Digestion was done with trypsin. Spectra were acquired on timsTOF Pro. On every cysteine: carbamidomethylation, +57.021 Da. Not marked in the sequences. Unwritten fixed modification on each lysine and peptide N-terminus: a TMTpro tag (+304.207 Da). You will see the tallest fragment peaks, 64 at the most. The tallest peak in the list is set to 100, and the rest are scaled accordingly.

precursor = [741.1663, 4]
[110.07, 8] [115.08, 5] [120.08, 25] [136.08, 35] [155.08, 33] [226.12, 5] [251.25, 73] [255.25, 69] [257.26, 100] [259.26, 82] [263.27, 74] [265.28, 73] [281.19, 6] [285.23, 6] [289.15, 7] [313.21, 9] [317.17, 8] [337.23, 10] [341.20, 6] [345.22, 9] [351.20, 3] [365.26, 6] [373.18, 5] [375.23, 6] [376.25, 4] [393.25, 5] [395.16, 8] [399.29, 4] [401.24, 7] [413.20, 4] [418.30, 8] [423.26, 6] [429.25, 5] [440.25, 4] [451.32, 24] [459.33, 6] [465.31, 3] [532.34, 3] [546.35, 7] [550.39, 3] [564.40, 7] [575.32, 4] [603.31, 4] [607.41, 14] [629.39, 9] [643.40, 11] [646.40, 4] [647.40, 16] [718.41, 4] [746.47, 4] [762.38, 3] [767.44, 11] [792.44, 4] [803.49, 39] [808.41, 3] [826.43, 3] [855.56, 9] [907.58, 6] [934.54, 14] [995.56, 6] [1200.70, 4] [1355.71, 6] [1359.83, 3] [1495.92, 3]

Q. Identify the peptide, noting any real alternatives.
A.
#1 ALGTVGMPGLTAYFGLLDICGVK	firm, 99%

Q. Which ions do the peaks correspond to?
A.
y1 451.32
y2 550.39
y3 607.41
y4 767.44
y6 995.56
b1 376.25
b3 546.35
b4 647.40
b5 746.47
b6 803.49
b7 934.54
b4-H2O 629.39
int(PGLTA) 440.25
int(PGLTAY) 603.31
immonium F 120.08
immonium Y 136.08

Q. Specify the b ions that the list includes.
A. b1, b3, b4, b5, b6 and b7.

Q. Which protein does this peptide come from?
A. Prostaglandin reductase 1 (H671_2g5770, A0A061ILI0), residues 175 to 197 (not unique: other genes encoding it, 2).

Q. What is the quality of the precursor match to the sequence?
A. The mass error is -0.1 ppm, as the calculated m/z is 741.1664.

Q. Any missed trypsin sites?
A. Count: 0.